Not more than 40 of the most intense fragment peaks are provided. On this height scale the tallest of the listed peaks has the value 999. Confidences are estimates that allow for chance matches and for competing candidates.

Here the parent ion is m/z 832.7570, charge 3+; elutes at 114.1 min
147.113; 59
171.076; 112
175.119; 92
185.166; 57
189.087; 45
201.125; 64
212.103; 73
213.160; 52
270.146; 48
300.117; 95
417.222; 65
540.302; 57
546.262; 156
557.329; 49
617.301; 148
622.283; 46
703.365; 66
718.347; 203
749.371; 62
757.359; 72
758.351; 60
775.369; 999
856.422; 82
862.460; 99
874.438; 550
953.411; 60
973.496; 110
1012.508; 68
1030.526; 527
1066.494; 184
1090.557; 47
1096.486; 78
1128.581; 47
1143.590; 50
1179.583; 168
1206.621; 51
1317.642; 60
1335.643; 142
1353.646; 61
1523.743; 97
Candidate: STEPC(+57.02)AH(+57.02)LLISSIGVVGTAEQNR 0.70
Interpreted peaks: 171.076 is b2-H2O | 175.119 is y1 | 189.087 is b2 | 201.125 is IS internal | 300.117 is b3-H2O | 417.222 is y3 | 546.262 is y4 | 617.301 is y5 | 718.347 is y6 | 749.371 is PC(+57.02)AH(+57.02)LL internal | 757.359 is y7-H2O | 758.351 is y7-NH3 | 775.369 is y7 | 856.422 is y8-H2O | 874.438 is y8 | 953.411 is b8 | 973.496 is y9 | 1012.508 is y10-H2O | 1030.526 is y10 | 1066.494 is b9 | 1179.583 is b10 | 1335.643 is b12-H2O | 1353.646 is b12 | 1523.743 is b14

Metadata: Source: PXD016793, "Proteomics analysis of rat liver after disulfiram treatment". Species: Rattus norvegicus. Recorded for this sample: strain: Sprague-Dawley; material: liver; treatment: none (standard diet alone); dose: 0 mg/kg body weight; medium: standard diet; time: 12 weeks. Protease for the digest: trypsin. Measured on Q Exactive (HCD).